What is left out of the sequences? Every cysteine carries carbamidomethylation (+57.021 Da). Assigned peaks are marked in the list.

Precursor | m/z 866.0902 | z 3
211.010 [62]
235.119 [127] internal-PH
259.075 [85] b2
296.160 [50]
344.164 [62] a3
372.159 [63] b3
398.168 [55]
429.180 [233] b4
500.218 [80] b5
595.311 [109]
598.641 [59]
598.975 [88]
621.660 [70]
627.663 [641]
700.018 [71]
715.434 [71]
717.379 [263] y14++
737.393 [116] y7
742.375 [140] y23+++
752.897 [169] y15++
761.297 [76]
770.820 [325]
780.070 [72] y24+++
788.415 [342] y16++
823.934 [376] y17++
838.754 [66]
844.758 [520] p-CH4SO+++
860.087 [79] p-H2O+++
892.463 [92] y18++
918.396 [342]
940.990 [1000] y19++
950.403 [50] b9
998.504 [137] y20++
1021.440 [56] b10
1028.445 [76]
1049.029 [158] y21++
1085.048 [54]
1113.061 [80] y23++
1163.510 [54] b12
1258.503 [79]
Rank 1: [Gln->pyro-Glu]-QM[Oxidation]IGATDPHAAAPGTIRGDYGVSVGR [probable]
Modifications: cyclisation to pyroglutamate on the N-terminus and oxidation on M2
Precursor mass error: -0.5 ppm
Bonds covered: 12 of 25
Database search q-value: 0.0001
Observed mass: 2595.249 Da
Order taken from the database: Q1-M2, P13-D19, Y20-R26

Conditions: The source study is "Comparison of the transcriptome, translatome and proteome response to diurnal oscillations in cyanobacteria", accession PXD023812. Sample source (organism): Synechocystis sp. PCC 6803 substr. GT-I. Sample details: strain: PCC 6803 substrain GT-I; material: cells; medium: BG-11; setting: turbidostat photobioreactor, artificial day-night light regime, 7% CO2. The proteins were cleaved with trypsin. These are HCD spectra acquired on Q Exactive HF.